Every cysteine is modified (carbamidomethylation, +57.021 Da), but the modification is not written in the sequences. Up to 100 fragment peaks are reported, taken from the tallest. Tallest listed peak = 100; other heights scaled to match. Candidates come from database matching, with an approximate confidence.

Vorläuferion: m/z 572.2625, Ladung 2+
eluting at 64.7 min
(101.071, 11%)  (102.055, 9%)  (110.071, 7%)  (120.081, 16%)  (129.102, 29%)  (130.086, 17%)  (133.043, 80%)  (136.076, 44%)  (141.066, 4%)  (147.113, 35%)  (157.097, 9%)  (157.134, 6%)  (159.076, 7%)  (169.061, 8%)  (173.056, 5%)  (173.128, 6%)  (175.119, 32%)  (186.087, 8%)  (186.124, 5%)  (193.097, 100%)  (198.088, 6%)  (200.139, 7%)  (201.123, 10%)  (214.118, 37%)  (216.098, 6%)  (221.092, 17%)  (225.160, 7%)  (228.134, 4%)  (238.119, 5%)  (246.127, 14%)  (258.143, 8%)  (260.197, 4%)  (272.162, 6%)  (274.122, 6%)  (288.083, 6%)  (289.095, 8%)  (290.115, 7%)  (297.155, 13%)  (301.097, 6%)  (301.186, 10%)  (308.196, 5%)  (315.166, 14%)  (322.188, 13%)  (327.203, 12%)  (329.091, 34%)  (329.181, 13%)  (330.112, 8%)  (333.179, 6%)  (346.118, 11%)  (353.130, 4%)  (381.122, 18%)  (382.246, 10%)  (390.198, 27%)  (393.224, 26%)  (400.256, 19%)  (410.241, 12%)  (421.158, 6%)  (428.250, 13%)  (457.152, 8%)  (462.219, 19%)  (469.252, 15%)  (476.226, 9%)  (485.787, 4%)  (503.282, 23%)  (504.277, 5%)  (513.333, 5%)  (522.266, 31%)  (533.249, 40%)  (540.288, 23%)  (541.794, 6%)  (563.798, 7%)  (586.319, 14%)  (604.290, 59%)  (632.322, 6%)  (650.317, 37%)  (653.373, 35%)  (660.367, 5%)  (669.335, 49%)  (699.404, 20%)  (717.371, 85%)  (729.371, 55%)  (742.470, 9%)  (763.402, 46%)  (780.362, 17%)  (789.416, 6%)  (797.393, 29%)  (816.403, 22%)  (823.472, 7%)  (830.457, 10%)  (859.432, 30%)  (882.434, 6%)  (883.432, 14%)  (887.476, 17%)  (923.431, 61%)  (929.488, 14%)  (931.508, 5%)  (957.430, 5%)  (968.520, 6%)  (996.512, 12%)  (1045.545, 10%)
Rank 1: GYCLM[+15.9949]IGGEK [secure]
Modifications: oxidation on M5
Theoretical neutral mass: 1142.5100 Da
Error: +0.4 ppm
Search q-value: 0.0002
Observed mass: 1142.510 Da
Residues whose order the peaks leave open: G1-Y2, G8-E9
Assignments: 102.06 Imm-E; 129.10 y1-H2O; 130.09 y1-NH3; 133.04 Imm-C(cam); 136.08 Imm-Y; 147.11 y1; 193.10 a2; 221.09 b2; 228.13 int(IGG); 258.14 y2-H2O; 315.17 y3-H2O; 333.18 y3; 353.13 a3; 381.12 b3; 390.20 y4; 421.16 int(CLM[+15.9949]); 462.22 y8 2+; 503.28 y5; 586.32 y6-CH4SO; 650.32 y6; 699.40 y7-CH4SO; 763.40 y7; 859.43 y8-CH4SO; 923.43 y8
Probably mixed in: VGTGIIAGGPM[+15.9949]R, 2+, precursor 572.81. Ions: 157.10 b2; 175.12 y1; 428.25 b5; 476.23 y4; 533.25 y5; 604.29 y6; 717.37 y7; 823.47 b10; 830.46 y8; 887.48 y9; 1045.55 y11

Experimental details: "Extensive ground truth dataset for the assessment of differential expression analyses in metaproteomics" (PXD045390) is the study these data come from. FASP (pure cultures, matrix 1) or S-Trap (matrices 2, 3) lysis and tryptic digestion, C18 desalting; peptides mixed at defined ratios; 1 µg on 75 cm C18 nanoLC, 140 min gradient, Orbitrap Exploris 480 DDA top15. The proteins underwent trypsin digestion. The spectra come from Orbitrap Exploris 480, and fragmentation was by HCD.